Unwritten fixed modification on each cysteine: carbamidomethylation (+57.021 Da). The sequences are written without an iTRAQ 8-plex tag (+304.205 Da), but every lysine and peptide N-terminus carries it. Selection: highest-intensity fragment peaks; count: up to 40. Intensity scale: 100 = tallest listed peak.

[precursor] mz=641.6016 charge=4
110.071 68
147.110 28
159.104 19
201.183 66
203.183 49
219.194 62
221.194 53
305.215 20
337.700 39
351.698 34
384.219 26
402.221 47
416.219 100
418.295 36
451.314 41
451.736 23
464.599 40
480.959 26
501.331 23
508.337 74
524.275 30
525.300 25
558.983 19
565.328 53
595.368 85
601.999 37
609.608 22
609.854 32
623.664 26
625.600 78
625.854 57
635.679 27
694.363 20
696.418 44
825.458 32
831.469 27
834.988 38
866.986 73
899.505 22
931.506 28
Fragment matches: 110.071 (Imm-H) | 305.215 (intact tag) | 351.698 (b3++) | 416.219 (b4++) | 418.295 (b1) | 451.314 (y1) | 451.736 (b5++) | 464.599 (b7+++) | 501.331 (b2-CH4SO) | 508.337 (y2) | 565.328 (b2) | 595.368 (y3) | 625.600 (precursor-CH4SO++++) | 625.854 (precursor-CH4SO++++ iso1) | 696.418 (y4) | 825.458 (y5) | 831.469 (y10++) | 834.988 (y11-CH4SO++) | 866.986 (y11++) | 899.505 (y12-CH4SO++) | 931.506 (y12++)
Interpretation: IM[+15.9949]HEAGKLSM[+15.9949]ETSGK
Posterior probability: 99%
Molecular formula: C88[13C]21H187N28[15N]3O34S2
Monoisotopic mass: 2562.3914 Da
Explained intensity: 60%
Precursor neutral mass: 2562.377 Da
Stretches of unproven order: G6-K7, L8-M10

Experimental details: The sample was taken from Phaeodactylum tricornutum. The diatom Phaeodactylum tricornutum was grown under varying iron levels over a diel cycle, or under short-term nitrogen changes with different nitrogen sources. The proteome and phosphoproteome were profiled with iTRAQ labelling to find phosphorylation changes tied to nutrient status. Conditions of this sample: material: cells; fraction: fraction 2. The mass spectrometer was LTQ Orbitrap Velos.